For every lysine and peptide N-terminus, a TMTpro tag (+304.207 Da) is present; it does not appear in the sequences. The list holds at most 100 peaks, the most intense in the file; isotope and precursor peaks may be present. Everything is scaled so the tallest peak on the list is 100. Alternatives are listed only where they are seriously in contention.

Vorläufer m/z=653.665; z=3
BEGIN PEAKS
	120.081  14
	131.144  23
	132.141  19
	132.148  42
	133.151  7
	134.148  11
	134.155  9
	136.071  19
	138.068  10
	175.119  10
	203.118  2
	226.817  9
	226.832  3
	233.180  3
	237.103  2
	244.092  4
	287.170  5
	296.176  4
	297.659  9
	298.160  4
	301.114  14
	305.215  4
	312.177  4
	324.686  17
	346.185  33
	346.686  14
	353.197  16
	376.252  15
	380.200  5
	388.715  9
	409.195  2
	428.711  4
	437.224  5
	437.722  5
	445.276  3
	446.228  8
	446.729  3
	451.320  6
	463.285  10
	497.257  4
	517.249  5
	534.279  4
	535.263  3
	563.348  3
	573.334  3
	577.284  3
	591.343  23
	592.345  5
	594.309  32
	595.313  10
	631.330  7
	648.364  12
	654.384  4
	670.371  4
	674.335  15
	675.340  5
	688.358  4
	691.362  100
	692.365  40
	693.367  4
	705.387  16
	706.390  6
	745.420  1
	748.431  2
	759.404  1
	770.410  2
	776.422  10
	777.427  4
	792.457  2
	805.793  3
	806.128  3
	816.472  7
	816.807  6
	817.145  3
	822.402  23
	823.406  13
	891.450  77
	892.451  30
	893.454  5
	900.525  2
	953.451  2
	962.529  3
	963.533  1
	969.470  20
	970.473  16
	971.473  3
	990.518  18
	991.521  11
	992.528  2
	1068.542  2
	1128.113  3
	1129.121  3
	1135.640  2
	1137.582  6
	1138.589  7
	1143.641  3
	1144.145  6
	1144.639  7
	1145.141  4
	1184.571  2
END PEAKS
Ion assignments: 120.081 -> imm(F) | 131.144 -> reporter ion | 132.141 -> reporter ion | 132.148 -> reporter ion | 133.151 -> reporter ion | 134.148 -> reporter ion | 134.155 -> reporter ion | 175.119 -> y1 | 244.092 -> int GAD | 297.659 -> y5^2 | 298.160 -> y5^2 iso1 | 301.114 -> int GGAD | 305.215 -> cleaved tag | 312.177 -> y2 | 346.185 -> y6^2 | 346.686 -> y6^2 iso1 | 376.252 -> b1 | 409.195 -> y3-17 | 445.276 -> b2-18 | 463.285 -> b2 | 497.257 -> y4 | 517.249 -> int PPANH | 563.348 -> a3 | 573.334 -> b3-18 | 577.284 -> y5-17 | 591.343 -> b3 | 592.345 -> b3 iso1 | 594.309 -> y5 | 595.313 -> y5 iso1 | 631.330 -> b4-17 | 648.364 -> b4 | 674.335 -> y6-17 | 675.340 -> y6-17 iso1 | 688.358 -> b5-17 | 691.362 -> y6 | 692.365 -> y6 iso1 | 693.367 -> y6 iso2 | 705.387 -> b5 | 706.390 -> b5 iso1 | 748.431 -> a6 | 776.422 -> b6 | 777.427 -> b6 iso1 | 822.402 -> y7 | 823.406 -> y7 iso1 | 891.450 -> b7 | 892.451 -> b7 iso1 | 893.454 -> b7 iso2 | 969.470 -> y8 | 970.473 -> y8 iso1 | 971.473 -> y8 iso2 | 990.518 -> b8 | 991.521 -> b8 iso1 | 992.528 -> b8 iso2 | 1068.542 -> y9 | 1137.582 -> b9 | 1138.589 -> b9 iso1
Hits: {"ASQGGADVFMPPANHR": 0.99}
Calculated mass: 1957.9753 Da | Explained intensity: 79% | Cleavages seen: 14 of 15 | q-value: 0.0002 | From protein: Putative secreted nuclease (Bd3507, Q6MHN3) | Position in protein: 205-220 | Species: Bdellovibrio bacteriovorus

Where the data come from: The sample is from Bdellovibrio bacteriovorus HD100. Recorded for this sample: strain: HD100 and K-12 MG1655; material: cell pellet; genotype: wild type; medium: Ca/HEPES buffer. Proteolysis: trypsin. Spectrometer: Orbitrap Fusion Lumos.